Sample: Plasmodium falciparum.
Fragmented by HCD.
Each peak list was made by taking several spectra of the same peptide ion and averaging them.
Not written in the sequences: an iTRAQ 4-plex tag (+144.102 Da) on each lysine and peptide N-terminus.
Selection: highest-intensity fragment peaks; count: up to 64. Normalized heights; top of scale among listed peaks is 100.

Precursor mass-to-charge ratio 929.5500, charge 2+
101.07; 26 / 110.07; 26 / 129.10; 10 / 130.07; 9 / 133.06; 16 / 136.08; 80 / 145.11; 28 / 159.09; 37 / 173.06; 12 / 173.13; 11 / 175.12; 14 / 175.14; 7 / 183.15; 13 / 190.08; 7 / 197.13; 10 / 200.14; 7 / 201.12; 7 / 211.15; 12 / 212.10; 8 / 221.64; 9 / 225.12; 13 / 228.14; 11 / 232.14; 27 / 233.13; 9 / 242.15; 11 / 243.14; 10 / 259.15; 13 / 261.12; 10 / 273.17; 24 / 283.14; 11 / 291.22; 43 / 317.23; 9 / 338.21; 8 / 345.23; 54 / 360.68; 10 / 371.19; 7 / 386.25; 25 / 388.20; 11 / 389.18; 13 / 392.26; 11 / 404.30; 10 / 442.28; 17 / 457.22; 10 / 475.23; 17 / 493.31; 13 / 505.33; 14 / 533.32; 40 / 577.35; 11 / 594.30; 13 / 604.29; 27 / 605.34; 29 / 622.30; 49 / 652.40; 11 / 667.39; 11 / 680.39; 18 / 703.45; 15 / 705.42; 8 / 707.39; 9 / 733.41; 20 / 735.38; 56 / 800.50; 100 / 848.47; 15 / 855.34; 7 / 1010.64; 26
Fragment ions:
y1: 291.22
y2: 392.26
y3: 493.31
y5: 703.45
y6: 800.50
y8: 1010.64
b1: 259.15
b2: 388.20
b3: 475.23
b4: 622.30
b5: 735.38
b6: 848.47
b3-H2O: 457.22
b4-H2O: 604.29
a4: 594.30
a5: 707.39
whole tag: 145.11
Matches:
- NESFLLPLPPLTTK (99%)
Elemental formula: C82[13C]6H144N18[15N]2O23
Explained intensity: 37%
Backbone bonds with an ion: 11 of 13
Order not fixed by the main ion series: P7-L8, P10-L11